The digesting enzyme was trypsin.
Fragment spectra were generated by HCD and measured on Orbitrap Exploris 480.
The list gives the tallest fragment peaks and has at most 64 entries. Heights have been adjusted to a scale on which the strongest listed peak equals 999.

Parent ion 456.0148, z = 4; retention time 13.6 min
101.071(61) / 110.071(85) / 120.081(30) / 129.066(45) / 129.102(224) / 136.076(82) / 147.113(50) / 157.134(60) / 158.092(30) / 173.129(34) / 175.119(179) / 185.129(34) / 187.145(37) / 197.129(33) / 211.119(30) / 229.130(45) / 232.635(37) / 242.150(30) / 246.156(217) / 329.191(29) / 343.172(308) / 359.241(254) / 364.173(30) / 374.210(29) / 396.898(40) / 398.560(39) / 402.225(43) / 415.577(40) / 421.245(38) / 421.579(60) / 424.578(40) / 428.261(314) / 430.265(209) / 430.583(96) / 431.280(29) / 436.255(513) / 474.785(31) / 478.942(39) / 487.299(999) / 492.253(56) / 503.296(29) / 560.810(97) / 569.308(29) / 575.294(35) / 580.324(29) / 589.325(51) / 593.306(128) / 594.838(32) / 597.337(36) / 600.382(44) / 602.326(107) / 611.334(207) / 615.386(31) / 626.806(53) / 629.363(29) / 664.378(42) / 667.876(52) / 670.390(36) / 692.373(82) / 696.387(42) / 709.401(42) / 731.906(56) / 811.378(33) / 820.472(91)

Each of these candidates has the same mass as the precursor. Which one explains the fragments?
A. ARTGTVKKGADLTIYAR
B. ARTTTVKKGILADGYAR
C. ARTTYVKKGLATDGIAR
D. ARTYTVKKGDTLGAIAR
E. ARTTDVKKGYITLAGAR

ARTYTVKKGDTLGAIAR, candidate D. Matched b and y ions stand at 3 for A, 3 for B, 10 for C, 18 for D and 7 for E.

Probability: 99%
Identified fragments:
internal GA-28: 101.071
internal GA: 129.066
immonium Y: 136.076
internal AI-28: 157.134
y1-17: 158.092
y1: 175.119
internal AI: 185.129
b2-17: 211.119
y2-17: 229.130
internal LGA: 242.150
y2: 246.156
b3: 329.191
y3: 359.241
b10^3: 374.210
b7-17^2: 402.225
b8^2: 474.785
y5: 487.299
b4: 492.253
b9^2: 503.296
b10^2: 560.810
b5-18: 575.294
b5: 593.306
y6: 600.382
b11-18^2: 602.326
b11^2: 611.334
a6: 664.378
b12^2: 667.876
b6: 692.373
b13^2: 696.387
b14^2: 731.906
b7: 820.472